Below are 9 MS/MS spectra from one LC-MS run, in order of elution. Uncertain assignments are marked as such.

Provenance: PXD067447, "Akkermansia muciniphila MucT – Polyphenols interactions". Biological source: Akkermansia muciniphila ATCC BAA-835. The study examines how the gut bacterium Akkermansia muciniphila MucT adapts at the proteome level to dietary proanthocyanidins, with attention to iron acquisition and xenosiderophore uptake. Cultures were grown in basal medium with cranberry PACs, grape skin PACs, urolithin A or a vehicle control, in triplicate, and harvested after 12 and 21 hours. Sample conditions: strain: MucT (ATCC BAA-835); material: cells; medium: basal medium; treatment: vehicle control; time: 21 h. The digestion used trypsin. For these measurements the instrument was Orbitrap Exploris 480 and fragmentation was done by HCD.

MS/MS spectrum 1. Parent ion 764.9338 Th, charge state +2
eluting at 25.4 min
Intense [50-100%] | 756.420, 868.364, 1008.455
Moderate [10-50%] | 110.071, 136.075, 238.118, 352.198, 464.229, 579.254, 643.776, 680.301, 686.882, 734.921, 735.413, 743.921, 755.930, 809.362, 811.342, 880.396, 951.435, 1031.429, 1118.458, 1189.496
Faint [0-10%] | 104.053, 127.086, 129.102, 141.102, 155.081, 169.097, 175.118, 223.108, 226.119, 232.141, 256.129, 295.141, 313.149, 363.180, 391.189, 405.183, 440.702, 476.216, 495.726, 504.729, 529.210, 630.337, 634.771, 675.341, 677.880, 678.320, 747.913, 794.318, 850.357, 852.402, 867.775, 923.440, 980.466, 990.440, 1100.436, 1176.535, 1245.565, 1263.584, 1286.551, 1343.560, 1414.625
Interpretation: RIPEEERFALLR - good, 90%
Formula: C68H113N21O19 | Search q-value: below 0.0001 | Protein match: 3-dehydroquinate dehydratase (Amuc_1495, B2UL44) | Order not fixed by the main ion series: P3-L11
Explained peaks: y(1)+ 175.12, y(10)++ 630.34, b(11)++ 677.88, y(11)++ 686.88, prec-H2O++ 755.93, prec-NH3++ 756.42
Further peaks fit a co-eluting peptide: TLHPDNMAAGPASYGMTDTMGR, charge 3, m/z 765.34; its peaks: y(2)+ 232.14, b(3)+ 352.20, y(3)+ 363.18, y(4)+ 464.23, y(5)+ 579.25, b(6)+ 678.32, y(6)+ 680.30, b(7)+ 809.36, y(7)+ 811.34, y(8)+ 868.36, b(8)+ 880.40, b(9)+ 951.44, b(10)+ 1008.46, y(9)+ 1031.43, y(10)+ 1118.46, y(11)+ 1189.50, b(13)+ 1263.58, y(12)+ 1286.55

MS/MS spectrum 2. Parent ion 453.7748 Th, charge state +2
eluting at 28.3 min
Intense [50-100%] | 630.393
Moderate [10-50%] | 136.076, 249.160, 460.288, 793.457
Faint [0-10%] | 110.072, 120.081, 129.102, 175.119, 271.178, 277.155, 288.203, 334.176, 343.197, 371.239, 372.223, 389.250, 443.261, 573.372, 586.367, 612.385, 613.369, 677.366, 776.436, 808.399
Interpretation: IYGLATLR - firm, 99%
Formula: C42H71N11O11 | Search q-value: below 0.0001 | Order not fixed by the main ion series: none
Explained peaks: Imm-Y 136.08, y(1)+ 175.12, a(2)+ 249.16, y(2)-NH3+ 271.18, b(2)+ 277.16, y(2)+ 288.20, b(3)+ 334.18, int(GLAT) 343.20, y(3)-H2O+ 371.24, y(3)-NH3+ 372.22, y(3)+ 389.25, y(4)-NH3+ 443.26, y(4)+ 460.29, y(5)+ 573.37, y(6)-H2O+ 612.39, y(6)-NH3+ 613.37, y(6)+ 630.39, y(7)-NH3+ 776.44, y(7)+ 793.46

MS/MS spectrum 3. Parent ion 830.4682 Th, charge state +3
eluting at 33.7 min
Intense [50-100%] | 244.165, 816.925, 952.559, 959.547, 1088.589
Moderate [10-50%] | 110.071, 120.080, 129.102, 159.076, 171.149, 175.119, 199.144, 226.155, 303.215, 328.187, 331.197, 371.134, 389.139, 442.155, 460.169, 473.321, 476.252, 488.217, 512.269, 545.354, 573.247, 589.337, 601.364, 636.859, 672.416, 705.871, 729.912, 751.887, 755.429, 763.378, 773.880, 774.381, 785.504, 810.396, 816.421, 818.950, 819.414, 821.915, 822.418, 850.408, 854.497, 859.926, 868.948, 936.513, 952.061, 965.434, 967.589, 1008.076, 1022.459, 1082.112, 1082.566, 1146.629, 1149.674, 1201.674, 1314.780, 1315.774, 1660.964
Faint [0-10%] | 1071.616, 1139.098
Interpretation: VVEMQPYSKLPHLIVPVVTDPK - good, 90%
Formula: C116H189N27O31S | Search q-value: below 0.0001 | Protein match: Cell divisionFtsK/SpoIIIE (Amuc_2076, B2UPB4) | Order not fixed by the main ion series: M4-Q5, P6-L10, P11-L13, P16-D20, P21-K22
Explained peaks: Imm-H 110.07, y(1)-H2O+ 129.10, a(2)+ 171.15, b(2)+ 199.14, y(2)-H2O+ 226.16, y(2)+ 244.17, b(3)+ 328.19, int(PYSK) 476.25, int(VEMQ) 488.22, int(PVVTD) 512.27, int(PYSKL) 589.34, y(7)+ 755.43, y(8)+ 854.50, y(17)++ 952.06, y(9)+ 967.59, y(12)+ 1314.78, y(12)+ iso1 1315.77
Further peaks fit a co-eluting peptide: IAEAEHEKGNPFQVSVFTGASTGDSCDGILSR, charge 4, m/z 831.40; its peaks: y(1)+ 175.12, y(7)+ 763.38, y(8)+ 850.41, y(9)+ 965.43, y(10)+ 1022.46

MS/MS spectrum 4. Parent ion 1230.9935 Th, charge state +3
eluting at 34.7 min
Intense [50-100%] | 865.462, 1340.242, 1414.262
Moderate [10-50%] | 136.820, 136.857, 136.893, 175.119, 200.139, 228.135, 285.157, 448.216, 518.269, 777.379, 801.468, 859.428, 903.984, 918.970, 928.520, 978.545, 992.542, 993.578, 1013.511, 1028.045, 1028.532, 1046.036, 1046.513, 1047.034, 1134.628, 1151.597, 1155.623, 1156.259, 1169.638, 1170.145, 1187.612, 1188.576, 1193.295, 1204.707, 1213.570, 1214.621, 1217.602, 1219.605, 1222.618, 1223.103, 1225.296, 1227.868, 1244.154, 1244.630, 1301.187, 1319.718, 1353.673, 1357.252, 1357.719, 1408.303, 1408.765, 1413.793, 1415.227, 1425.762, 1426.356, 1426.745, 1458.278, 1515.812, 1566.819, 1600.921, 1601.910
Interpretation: NIGYLTDVHPKDAPGEKPSAPIADLILPHLGANTR - good, 90%
Formula: C165H264N46O50 | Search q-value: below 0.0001 | Protein match: D-3-phosphoglycerate dehydrogenase (Amuc_0705, B2UQ07) | Order not fixed by the main ion series: N1-I2, L5-D7, V8-H9, P10-D12, A13-K17, P18-A20, P21-A23, P28-L30, G31-T34
Explained peaks: y(1)+ 175.12, a(2)+ 200.14, b(2)+ 228.14, b(3)+ 285.16, b(4)+ 448.22, y(5)+ 518.27, b(7)+ 777.38, b(8)-NH3+ 859.43, y(8)+ 865.46, y(18)++ 928.52, y(9)+ 978.55, b(9)+ 1013.51, b(20)++ 1046.04, y(23)++ 1169.64, y(23)++ iso1 1170.15, y(11)+ 1204.71, prec-NH3+++ 1225.30, b(24)++ 1244.15, y(12)+ 1319.72, b(12)+ 1353.67, y(15)+ 1600.92

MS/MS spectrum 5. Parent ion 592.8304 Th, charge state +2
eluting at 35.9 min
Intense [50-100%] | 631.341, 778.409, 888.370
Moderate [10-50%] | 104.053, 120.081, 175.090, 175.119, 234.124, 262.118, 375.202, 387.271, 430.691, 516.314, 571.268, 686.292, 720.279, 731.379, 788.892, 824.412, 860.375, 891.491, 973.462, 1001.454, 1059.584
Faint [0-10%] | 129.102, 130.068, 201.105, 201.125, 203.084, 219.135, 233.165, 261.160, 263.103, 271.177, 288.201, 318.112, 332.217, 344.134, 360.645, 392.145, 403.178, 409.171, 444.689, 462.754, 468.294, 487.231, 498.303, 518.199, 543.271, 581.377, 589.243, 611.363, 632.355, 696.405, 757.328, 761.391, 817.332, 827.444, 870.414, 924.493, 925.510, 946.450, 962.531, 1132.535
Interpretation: FLPMDLPPVR - good, 90%
Formula: C56H89N13O13S | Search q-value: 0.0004 | Protein match: Protein translocase subunit SecA (secA, B2UPV6) | Order not fixed by the main ion series: F1-L2, P7-V9
Explained peaks: Imm-M 104.05, Imm-F 120.08, y(1)+ 175.12, a(2)+ 233.17, b(2)+ 261.16, y(8)++ 462.75, y(4)+ 468.29, y(5)+ 581.38, y(6)+ 696.41, y(7)+ 827.44, y(8)+ 924.49
Further peaks fit a co-eluting peptide: MADMRDPAIFDEVLR, charge 3, m/z 593.62; its peaks: b(2)+ 203.08, y(2)+ 288.20, b(3)+ 318.11, y(3)+ 387.27, y(4)+ 516.31, y(5)+ 631.34, b(6)+ 720.28, y(6)+ 778.41, b(7)+ 817.33, b(8)+ 888.37, y(7)+ 891.49, y(8)+ 962.53, b(9)+ 1001.45, y(9)+ 1059.58

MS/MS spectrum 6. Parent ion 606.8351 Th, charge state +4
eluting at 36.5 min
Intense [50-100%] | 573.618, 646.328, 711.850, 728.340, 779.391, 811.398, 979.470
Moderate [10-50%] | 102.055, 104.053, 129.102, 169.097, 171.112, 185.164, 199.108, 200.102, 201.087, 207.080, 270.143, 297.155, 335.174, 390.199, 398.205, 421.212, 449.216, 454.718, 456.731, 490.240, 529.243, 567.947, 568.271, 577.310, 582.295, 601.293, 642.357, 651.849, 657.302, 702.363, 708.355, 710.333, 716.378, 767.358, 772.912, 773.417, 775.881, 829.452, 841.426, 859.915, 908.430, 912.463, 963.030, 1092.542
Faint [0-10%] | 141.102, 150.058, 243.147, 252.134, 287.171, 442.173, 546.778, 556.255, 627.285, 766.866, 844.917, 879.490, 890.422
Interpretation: LVEGTPAVILEAVSKDEANAAKAK - tentative, 60%
Explained peaks: Imm-E 102.06, y(1)-H2O+ 129.10, a(2)+ 185.16, y(19)+++ 642.36, y(13)++ 651.85, y(15)++ 772.91, y(15)++ iso1 773.42, y(16)++ 829.45, y(19)++ 963.03
Further peaks fit a co-eluting peptide: TPAQMGAALAEAMKNKGM, charge 3, m/z 607.30; its peaks: y(1)+ 150.06, b(2)+ 199.11, y(2)+ 207.08, b(3)+ 270.14, y(3)+ 335.17, y(4)+ 449.22, b(5)+ 529.24, y(5)+ 577.31, y(8)+ 908.43, y(10)+ 1092.54

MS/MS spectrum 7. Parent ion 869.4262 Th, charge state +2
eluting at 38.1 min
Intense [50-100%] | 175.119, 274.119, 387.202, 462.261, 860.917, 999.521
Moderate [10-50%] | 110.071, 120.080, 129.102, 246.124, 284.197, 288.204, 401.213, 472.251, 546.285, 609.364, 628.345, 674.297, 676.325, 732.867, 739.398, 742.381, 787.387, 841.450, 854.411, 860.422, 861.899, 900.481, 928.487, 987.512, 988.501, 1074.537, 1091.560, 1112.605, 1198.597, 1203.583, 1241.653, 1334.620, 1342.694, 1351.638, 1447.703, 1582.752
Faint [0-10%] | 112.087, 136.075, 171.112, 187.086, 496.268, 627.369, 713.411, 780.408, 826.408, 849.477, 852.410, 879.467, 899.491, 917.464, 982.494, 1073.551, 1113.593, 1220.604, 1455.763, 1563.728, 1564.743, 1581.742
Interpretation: SWLMESSLLNDMRR - good, 90%
Formula: C73H120N22O23S2 | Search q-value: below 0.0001 | Protein match: Tetratricopeptide repeat protein (Amuc_1744, B2UMK6) | Order not fixed by the main ion series: S1-W2, S6-D11, M12-R13
Explained peaks: Imm-R-NH3 112.09, y(1)+ 175.12, a(2)+ 246.12, b(2)+ 274.12, b(3)+ 387.20, y(3)+ 462.26, y(9)++ 546.29, y(5)-NH3+ 674.30, y(11)++ 676.33, y(12)++ 732.87, y(6)-NH3+ 787.39, prec-H2O++ 860.42, prec-NH3++ 860.92, y(7)-H2O+ 899.49, y(8)-NH3+ 987.51, y(9)-H2O+ 1073.55, y(9)-NH3+ 1074.54, y(9)+ 1091.56, y(10)-NH3+ 1203.58, y(10)+ 1220.60, y(11)-NH3+ 1334.62, y(11)+ 1351.64, y(12)-NH3+ 1447.70, b(13)+ 1563.73, b(13)+ iso1 1564.74
Further peaks fit a co-eluting peptide: GILLTEIASVNGVAPER, charge 2, m/z 870.00; its peaks: b(2)+ 171.11, b(3)+ 284.20, y(3)+ 401.21, y(4)+ 472.25, b(6)+ 627.37, y(6)+ 628.35, y(7)+ 742.38, y(8)+ 841.45, y(9)+ 928.49, y(10)+ 999.52, y(11)+ 1112.61, y(12)+ 1241.65, y(13)+ 1342.69

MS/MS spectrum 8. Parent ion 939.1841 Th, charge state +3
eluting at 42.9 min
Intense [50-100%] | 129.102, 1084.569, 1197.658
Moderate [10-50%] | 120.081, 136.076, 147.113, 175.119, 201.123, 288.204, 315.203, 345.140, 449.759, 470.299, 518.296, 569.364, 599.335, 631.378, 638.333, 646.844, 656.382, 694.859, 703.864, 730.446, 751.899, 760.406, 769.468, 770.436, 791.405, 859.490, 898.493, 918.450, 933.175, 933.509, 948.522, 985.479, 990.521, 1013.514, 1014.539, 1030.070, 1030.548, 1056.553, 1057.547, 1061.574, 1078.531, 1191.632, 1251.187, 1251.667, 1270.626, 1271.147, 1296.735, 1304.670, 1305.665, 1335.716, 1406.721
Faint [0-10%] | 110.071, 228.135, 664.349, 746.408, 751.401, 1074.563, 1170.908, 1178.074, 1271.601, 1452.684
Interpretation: QFEFIRGPVFANIVLADEINRAPAK - good, 90%
Formula: C130H203N35O35 | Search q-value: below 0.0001 | Protein match: ATPase associated with various cellular activities AAA_3 (Amuc_2119, B2UPQ0) | Order not fixed by the main ion series: Q1-V9, F10-A11, A16-D17, N20-A22, P23-A24
Explained peaks: Imm-F 120.08, y(1)-H2O+ 129.10, y(1)+ 147.11, y(2)-NH3+ 201.12, int(NI) 228.14, y(3)+ 315.20, y(8)++ 449.76, y(11)++ 599.34, b(11)-NH3++ 638.33, b(11)++ 646.84, y(6)+ 656.38, b(12)-H2O++ 694.86, b(12)++ 703.86, b(13)-H2O++ 751.40, b(13)-NH3++ 751.90, b(13)++ 760.41, y(7)+ 769.47, prec-H2O+++ 933.18, prec-NH3+++ 933.51, b(9)-H2O+ 1056.55, b(9)-NH3+ 1057.55, b(9)+ 1074.56, y(10)+ 1084.57, y(11)+ 1197.66, b(22)++ 1251.19, y(12)+ 1296.74, y(24)-NH3++ 1335.72, b(12)+ 1406.72

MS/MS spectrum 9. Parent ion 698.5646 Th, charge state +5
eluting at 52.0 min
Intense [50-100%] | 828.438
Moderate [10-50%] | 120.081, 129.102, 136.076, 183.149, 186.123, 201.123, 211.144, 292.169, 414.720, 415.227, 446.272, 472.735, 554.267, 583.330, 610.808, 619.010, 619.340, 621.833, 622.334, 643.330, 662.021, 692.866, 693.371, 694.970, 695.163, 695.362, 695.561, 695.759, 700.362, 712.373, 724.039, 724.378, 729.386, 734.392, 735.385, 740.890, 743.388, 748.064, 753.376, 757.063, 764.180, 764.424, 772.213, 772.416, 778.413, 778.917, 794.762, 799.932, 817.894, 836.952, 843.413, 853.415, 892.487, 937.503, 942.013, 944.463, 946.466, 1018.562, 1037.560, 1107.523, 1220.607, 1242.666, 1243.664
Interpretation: FRPEERELLDVTLGKAEDAVLYTMEHGITR - firm, 99%
Formula: C153H246N42O49S | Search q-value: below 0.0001 | Protein match: Peptidyl-tRNA hydrolase (pth, B2UPQ2) | Order not fixed by the main ion series: F1-E7, L8-D10, Y22-T23, G27-R30
Explained peaks: Imm-F 120.08, Imm-Y 136.08, y(3)-H2O++ 186.12, int(VT) 201.12, y(5)++ 292.17, y(4)+ 446.27, b(7)++ 472.74, y(9)++ 554.27, y(5)+ 583.33, y(10)++ 610.81, b(16)+++ 619.01, b(16)+++ iso1 619.34, b(10)++ 643.33, b(17)+++ 662.02, b(11)++ 692.87, b(11)++ iso1 693.37, prec-NH3^5 695.16, prec-NH3^5 iso1 695.36, prec-NH3^5 iso2 695.56, prec-NH3^5 iso3 695.76, b(18)+++ 700.36, y(6)+ 712.37, b(19)+++ 724.04, b(19)+++ iso1 724.38, y(20)+++ 735.39, b(12)++ 743.39, y(13)++ 753.38, b(20)+++ 757.06, b(21)+++ 794.76, b(13)++ 799.93, y(14)++ 817.89, b(14)++ 828.44, y(7)+ 843.41, y(15)++ 853.42, b(15)++ 892.49, b(7)+ 944.46, y(9)+ 1107.52, y(10)+ 1220.61